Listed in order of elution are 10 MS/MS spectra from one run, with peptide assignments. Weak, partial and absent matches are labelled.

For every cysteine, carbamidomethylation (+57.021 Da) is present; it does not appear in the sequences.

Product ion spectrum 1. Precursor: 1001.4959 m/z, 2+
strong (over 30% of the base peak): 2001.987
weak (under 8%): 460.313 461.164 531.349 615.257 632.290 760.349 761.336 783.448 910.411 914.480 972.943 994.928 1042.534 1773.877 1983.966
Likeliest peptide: LDSTNTQSLQMDHASLLK - 90%
Annotation:
460.313: y4
531.349: y5
783.448: y7
914.480: y8
1042.534: y9
1773.877: y16
632.290: b6
760.349: b7
615.257: b6-NH3
2001.987: parent

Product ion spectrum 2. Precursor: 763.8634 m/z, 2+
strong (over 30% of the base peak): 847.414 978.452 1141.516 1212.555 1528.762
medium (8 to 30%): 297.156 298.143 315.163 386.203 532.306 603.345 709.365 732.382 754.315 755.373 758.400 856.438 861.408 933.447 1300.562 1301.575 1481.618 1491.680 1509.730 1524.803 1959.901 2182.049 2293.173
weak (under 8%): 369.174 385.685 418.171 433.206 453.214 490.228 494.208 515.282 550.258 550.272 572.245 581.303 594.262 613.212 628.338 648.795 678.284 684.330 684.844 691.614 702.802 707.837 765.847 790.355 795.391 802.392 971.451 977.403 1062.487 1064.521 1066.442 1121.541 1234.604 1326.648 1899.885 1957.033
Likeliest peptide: NSIAYMDEATGNLK - 99%
Annotation:
532.306: y5
603.345: y6
732.382: y7
847.414: y8
978.452: y9
1141.516: y10
1212.555: y11
315.163: b3
386.203: b4
515.282: y5-NH3
297.156: b3-H2O
298.143: b3-NH3
369.174: b4-NH3
977.403: b9-H2O

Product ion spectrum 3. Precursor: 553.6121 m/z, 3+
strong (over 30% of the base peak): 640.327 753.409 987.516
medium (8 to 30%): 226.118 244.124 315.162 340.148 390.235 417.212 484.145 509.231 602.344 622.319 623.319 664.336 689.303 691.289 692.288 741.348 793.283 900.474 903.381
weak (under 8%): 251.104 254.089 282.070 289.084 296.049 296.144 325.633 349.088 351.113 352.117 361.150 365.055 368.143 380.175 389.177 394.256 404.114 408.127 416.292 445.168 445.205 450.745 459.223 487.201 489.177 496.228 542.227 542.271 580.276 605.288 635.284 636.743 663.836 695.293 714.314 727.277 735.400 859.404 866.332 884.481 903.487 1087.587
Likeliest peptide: NSLEEVSFISYDKK - 90%
Annotation:
390.235: y3
640.327: y5
753.409: y6
900.474: y7
450.745: y7^2
987.516: y8
315.162: b3
622.319: y5-H2O
735.400: y6-H2O
663.836: y11-H2O^2
664.336: y11-NH3^2
741.348: b7-H2O

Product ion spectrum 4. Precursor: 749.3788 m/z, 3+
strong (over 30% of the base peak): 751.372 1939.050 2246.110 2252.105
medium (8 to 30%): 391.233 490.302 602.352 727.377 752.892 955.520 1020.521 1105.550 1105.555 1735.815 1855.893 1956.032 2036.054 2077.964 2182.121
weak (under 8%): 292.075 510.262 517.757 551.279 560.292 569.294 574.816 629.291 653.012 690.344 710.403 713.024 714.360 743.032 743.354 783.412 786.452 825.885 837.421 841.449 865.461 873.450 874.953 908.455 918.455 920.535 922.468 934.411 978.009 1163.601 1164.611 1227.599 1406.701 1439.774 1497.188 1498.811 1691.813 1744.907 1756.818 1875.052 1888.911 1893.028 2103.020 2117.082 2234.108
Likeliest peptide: MCPLPKPM[Oxidation]QKPGM[Oxidation]IDVPFK - 85%
Annotation:
391.233: y3
490.302: y4
922.468: y8
510.262: y9^2
1744.907: y15
292.075: b2
1227.599: b10
1756.818: b15
1855.893: b16
955.520: y9-CH4SO
751.372: y13-H2O^2
1163.601: b10-CH4SO
2246.110: parent
629.291: internal PGM[Oxidation]IDV
1164.611: b10-CH4SO iso1

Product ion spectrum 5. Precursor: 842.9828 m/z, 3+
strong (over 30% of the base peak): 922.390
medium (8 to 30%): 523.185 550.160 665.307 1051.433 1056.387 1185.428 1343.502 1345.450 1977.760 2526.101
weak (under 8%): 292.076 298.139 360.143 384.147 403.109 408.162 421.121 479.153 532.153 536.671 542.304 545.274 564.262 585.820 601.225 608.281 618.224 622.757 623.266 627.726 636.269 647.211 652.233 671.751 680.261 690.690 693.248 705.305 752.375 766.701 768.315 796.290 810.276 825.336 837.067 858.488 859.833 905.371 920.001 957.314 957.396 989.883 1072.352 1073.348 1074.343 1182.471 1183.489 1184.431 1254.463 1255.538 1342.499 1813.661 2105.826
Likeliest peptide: ECMEPYM[Oxidation]DLCMEPCTQDSSK - 99%
Annotation:
564.262: y5
665.307: y6
825.336: y7
922.390: y8
1051.433: y9
1182.471: y10
1342.499: y11
671.751: y11^2
1977.760: y16
421.121: b3
550.160: b4
647.211: b5
810.276: b6
957.314: b7
1185.428: b9
1345.450: b10
905.371: y8-NH3
403.109: b3-H2O
532.153: b4-H2O
292.076: internal CM
523.185: internal PYM[Oxidation]D
636.269: internal PYM[Oxidation]DL

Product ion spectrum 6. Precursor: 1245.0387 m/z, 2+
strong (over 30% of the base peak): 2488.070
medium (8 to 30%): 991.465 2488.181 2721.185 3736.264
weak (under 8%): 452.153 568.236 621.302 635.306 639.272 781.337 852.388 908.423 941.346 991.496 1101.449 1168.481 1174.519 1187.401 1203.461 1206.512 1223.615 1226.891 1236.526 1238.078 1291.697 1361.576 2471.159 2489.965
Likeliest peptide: YQCTCLDGAVGCIPLCSMDIR - 90%
Annotation:
621.302: y5
781.337: y6
991.465: y8
452.153: b3
941.346: b7
1168.481: b10
1236.526: parent-NH3^2

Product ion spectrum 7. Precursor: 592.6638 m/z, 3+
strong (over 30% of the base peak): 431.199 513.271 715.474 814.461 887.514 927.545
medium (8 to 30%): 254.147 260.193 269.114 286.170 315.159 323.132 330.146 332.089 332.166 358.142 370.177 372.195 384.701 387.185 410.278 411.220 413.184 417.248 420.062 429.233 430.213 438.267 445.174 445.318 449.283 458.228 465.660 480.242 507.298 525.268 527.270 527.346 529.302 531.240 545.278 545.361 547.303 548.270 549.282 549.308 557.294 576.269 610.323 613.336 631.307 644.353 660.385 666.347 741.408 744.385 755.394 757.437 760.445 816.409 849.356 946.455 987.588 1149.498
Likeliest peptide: IDLSM[Oxidation]LTVGDGLTLAIK - 90%
Annotation:
260.193: y2
545.361: y5
715.474: y7
887.514: y9
429.233: b4
576.269: b5
527.346: y5-H2O
411.220: b4-H2O
548.270: a5

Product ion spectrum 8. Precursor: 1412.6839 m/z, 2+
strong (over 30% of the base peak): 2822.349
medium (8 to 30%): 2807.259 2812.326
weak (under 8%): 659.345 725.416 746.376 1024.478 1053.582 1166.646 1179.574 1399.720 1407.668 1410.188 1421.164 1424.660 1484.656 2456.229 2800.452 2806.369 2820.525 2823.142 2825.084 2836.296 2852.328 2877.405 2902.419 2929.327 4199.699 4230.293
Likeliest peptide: VEQIAAIAQELNELDYYDSPSVNSR - 60%
Annotation:
659.345: y6
746.376: y7
1024.478: y9
725.416: b7
1166.646: b11

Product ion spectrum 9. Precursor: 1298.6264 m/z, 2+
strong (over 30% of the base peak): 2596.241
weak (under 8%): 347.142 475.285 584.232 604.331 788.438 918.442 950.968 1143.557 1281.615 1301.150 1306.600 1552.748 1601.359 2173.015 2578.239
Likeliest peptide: FYLSEGFTVDFTNTADAIETINK - 90%
Annotation:
475.285: y4
604.331: y5
788.438: y7
1552.748: y14
2173.015: y20
1143.557: y21^2
1306.600: b11
2596.241: parent

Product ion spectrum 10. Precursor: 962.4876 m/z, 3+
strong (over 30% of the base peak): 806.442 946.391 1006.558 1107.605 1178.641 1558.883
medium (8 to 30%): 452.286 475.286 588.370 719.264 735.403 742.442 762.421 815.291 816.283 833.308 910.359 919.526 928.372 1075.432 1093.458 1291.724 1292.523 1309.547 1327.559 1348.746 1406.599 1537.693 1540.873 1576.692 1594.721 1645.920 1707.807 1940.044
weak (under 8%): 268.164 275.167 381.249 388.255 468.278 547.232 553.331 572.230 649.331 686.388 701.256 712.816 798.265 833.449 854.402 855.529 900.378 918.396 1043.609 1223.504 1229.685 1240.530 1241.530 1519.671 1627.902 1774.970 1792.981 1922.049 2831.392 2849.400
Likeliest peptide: GGCGPLGQTFTHNPLQLSTPSITATTTK - 60%
Annotation:
919.526: y9
1107.605: y11
1348.746: y13
1558.883: y15
1327.559: b13
712.816: b14^2
1537.693: b15
1540.873: y15-H2O
1792.981: y17-NH3

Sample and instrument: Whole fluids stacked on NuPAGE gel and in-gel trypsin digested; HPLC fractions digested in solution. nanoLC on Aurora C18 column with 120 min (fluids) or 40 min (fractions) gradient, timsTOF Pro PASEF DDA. The digesting enzyme was trypsin. Instrument of acquisition: timsTOF Pro.